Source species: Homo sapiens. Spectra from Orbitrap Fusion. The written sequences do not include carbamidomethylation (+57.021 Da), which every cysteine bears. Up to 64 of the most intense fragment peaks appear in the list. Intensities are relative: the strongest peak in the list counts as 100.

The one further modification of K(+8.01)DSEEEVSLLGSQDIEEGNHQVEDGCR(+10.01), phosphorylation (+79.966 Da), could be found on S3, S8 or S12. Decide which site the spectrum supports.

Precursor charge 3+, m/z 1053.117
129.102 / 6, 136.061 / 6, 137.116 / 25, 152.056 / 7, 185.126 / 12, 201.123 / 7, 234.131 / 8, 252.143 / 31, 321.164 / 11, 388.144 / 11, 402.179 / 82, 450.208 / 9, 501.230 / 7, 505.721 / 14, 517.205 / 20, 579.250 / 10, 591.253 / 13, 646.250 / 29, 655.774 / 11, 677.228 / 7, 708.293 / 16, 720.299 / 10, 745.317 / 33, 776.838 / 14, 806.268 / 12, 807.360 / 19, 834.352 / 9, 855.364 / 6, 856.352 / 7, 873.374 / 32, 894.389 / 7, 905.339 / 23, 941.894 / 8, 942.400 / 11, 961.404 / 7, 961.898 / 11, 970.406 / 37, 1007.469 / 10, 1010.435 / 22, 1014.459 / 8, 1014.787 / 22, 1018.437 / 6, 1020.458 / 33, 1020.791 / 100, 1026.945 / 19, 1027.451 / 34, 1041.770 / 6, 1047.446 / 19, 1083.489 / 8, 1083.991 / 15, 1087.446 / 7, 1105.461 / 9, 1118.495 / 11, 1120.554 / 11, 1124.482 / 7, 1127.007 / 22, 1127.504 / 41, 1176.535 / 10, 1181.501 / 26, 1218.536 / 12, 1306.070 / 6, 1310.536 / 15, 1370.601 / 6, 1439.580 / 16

Position of the modification: S3. Written out: K(+8.01)DS(+79.97)EEEVSLLGSQDIEEGNHQVEDGCR(+10.01). With the modification on S3 there is a fit to b6 at 806.268, b7 at 905.339 and y20(2+) at 1127.007; with it on S8 there is not. Compatible with b7 at 905.339, y17(2+) at 970.406 and y20(2+) at 1127.007: S3. Not compatible: S12.

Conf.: confident
Ion assignments:
y1	185.126
internal-SL	201.123
b2-18	234.131
b2	252.143
b3-98	321.164
internal-GSQD	388.144
y3	402.179
b4-98	450.208
y8(2+)	505.721
y4	517.205
b5-98	579.250
y10(2+)	591.253
y5	646.250
y11(2+)	655.774
b5	677.228
b6-98	708.293
y12(2+)	720.299
y6	745.317
y13(2+)	776.838
b6	806.268
b7-98	807.360
y14(2+)	834.352
y7-18	855.364
y7-17	856.352
y7	873.374
b8-98	894.389
b7	905.339
y16(2+)	941.894
y16(2+) 13C	942.400
y17-18(2+)	961.404
y17-17(2+)	961.898
y17(2+)	970.406
b9-98	1007.469
y8	1010.435
y18-17(2+)	1018.437
precursor-98(3+)	1020.458
precursor-98(3+) 13C	1020.791
y18(2+)	1026.945
y18(2+) 13C	1027.451
precursor-17(3+)	1047.446
y19(2+)	1083.489
y19(2+) 13C	1083.991
b9-18	1087.446
b9	1105.461
y20-17(2+)	1118.495
b10-98	1120.554
y9	1124.482
y20(2+)	1127.007
y20(2+) 13C	1127.504
y21(2+)	1176.535
y10	1181.501
b10	1218.536
y11	1310.536
y12	1439.580